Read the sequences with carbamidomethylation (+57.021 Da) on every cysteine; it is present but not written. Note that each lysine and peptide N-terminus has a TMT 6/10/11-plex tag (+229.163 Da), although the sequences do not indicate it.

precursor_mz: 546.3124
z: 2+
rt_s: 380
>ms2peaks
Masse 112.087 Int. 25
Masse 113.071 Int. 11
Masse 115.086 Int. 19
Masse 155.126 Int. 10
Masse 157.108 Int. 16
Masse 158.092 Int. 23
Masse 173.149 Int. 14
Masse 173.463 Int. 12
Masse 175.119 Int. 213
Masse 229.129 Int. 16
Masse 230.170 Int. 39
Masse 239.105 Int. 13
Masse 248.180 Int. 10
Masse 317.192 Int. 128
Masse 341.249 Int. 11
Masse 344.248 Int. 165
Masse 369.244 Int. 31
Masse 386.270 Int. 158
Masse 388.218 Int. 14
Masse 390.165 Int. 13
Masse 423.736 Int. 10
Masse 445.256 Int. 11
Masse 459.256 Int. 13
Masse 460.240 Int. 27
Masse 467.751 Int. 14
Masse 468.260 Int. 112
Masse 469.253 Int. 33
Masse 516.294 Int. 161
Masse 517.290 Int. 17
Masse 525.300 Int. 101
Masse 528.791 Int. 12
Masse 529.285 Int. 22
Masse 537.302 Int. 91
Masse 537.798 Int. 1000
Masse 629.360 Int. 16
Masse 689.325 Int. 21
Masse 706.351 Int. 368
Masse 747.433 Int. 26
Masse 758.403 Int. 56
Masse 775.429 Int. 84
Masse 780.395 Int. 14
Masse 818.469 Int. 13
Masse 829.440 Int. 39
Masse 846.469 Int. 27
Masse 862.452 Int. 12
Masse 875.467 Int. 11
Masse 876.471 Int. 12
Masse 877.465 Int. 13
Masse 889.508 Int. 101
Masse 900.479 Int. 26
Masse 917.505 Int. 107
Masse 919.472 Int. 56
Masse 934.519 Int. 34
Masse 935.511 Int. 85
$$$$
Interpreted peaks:
175.12 → y1+
317.19 → y3+
706.35 → y6+
386.27 → b1+
775.43 → b4+
388.22 → b4++
846.47 → b5+
423.74 → b5++
917.51 → b6+
459.26 → b6++
157.11 → y1-H2O+
158.09 → y1-NH3+
229.13 → y2-NH3+
689.33 → y6-NH3+
629.36 → b3-NH3+
758.40 → b4-NH3+
829.44 → b5-NH3+
900.48 → b6-NH3+
747.43 → a4+
818.47 → a5+
889.51 → a6+
537.30 → p-H2O++
537.80 → p-NH3++
390.17 → internal PYE
112.09 → imm R-NH3
230.17 → cleaved tag
Hits: {"RPYEAAR": "90%"}
Molecular formula: C45[13C]4H79N14[15N]O13; Mass error: +1.5 ppm; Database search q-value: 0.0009; Protein: 40S ribosomal protein s9-like protein (CTHT_0011770, G0S0Z4); Taxon: Chaetomium thermophilum; Observed mass: 1090.610 Da

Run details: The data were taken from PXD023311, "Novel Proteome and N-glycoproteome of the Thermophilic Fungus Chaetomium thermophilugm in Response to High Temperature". Sample species: Thermochaetoides thermophila. Recorded for this sample: strain: CGMCC 3.17990; material: mycelium; medium: CCM medium; time: 3 days growth; temperature: 30, 50 and 55 °C mixed in one TMT set; fraction: 6. enzyme=trypsin. The spectra come from Q Exactive Plus, and fragmentation was by HCD.